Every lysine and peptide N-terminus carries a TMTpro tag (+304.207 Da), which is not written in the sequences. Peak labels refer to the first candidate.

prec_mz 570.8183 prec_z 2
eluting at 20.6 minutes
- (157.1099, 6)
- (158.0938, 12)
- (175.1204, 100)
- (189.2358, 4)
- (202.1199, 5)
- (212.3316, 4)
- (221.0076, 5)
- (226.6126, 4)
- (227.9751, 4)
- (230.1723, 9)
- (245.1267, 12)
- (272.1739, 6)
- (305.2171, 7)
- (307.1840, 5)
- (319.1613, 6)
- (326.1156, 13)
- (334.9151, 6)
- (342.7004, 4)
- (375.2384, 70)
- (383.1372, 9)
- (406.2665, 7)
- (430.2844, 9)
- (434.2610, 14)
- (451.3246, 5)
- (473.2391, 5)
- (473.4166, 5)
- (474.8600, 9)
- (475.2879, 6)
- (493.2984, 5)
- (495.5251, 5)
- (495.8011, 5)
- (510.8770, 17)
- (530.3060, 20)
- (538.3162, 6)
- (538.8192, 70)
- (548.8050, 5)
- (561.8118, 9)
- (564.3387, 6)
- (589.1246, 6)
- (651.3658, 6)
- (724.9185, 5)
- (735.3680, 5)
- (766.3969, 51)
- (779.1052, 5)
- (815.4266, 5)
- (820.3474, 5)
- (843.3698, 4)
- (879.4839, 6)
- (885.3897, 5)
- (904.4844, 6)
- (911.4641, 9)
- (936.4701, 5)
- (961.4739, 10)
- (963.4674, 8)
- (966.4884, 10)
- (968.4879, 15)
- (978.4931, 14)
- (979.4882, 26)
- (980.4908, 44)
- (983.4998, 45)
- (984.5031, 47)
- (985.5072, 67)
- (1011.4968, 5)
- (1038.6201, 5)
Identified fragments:
ion	m/z
y1-H2O	157.1099
y1-NH3	158.0938
y1	175.1204
y2-NH3	245.1267
tag ion	305.2171
y3	375.2384
b1	406.2665
y4-NH3	473.2391
b2-H2O	475.2879
b2	493.2984
parent-H2O^2+	561.8118
b3	564.3387
b4	651.3658
y7	735.3680
b5	766.3969
b6	879.4839
Proposed peptide: TSASDLSR
Confidence: 0.99
Chemical formula: C40[13C]7H82N12[15N]2O18 | Monoisotopic mass: 1139.6107 Da | Error: +9.9 ppm | Share of listed intensity explained: 34% | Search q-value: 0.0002 | Protein: Rho GTPase-activating protein 21 (Arhgap21, Q6DFV3)

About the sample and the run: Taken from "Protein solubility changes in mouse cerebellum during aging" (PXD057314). Taxonomy: Mus musculus. The study examines how protein solubility in mouse cerebellum changes with age, profiling soluble and insoluble (insolubilome) tissue fractions. Samples were pooled in one 18-plex TMT set, and each run is one basic pH reverse phase fraction of that pooled mix. Protein digestion was performed with trypsin. Acquisition details: instrument Orbitrap Exploris 480, fragmentation HCD.